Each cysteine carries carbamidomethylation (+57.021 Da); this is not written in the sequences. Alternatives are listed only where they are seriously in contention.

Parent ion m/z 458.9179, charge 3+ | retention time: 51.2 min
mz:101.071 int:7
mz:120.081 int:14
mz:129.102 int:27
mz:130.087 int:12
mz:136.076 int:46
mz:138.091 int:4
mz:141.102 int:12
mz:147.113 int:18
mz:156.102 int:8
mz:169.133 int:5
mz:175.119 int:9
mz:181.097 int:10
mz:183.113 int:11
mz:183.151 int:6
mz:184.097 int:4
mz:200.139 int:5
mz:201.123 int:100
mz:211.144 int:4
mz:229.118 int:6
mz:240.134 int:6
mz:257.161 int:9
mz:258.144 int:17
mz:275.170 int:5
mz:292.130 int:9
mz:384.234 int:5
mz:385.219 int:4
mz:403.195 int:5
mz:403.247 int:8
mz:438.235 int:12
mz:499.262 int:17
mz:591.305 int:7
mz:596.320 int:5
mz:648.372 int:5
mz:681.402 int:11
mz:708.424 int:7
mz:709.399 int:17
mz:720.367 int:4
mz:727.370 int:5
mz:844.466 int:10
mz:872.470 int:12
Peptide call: DLNLRDPIYQK - 99%
PTMs: none
Calculated mass: 1373.7303 Da
Precursor error: +1.1 ppm
Explained intensity: 65%
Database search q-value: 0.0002
Protein: S-adenosylmethionine synthase (DPMN_024154, A0A9D4RC16)
Precursor neutral mass: 1373.732 Da
Stretches of unproven order: D1-L2, N3-D6, P7-I8
Ion assignments: {"y1 +K": 147.113, "y2 +Q": 275.170, "y2 2+": 138.091, "y3 +Y": 438.235, "y5 +PI": 648.372, "b2 +DL": 229.118, "b6": 727.370, "y1-H2O": 129.102, "y1-NH3": 130.087, "y2-H2O": 257.161, "y2-NH3": 258.144, "a2": 201.123, "PI-CO internal": 183.151, "PI internal": 211.144, "YQ internal": 292.130, "NLR internal": 384.234, "LRD internal": 385.219, "NLRD internal": 499.262, "imm(Q)": 101.071, "imm(Y)": 136.076}

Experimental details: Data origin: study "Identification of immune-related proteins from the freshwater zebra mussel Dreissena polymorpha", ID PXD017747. The specimen is from Dreissena polymorpha. The digestion used trypsin. MS instrument: Q Exactive HF.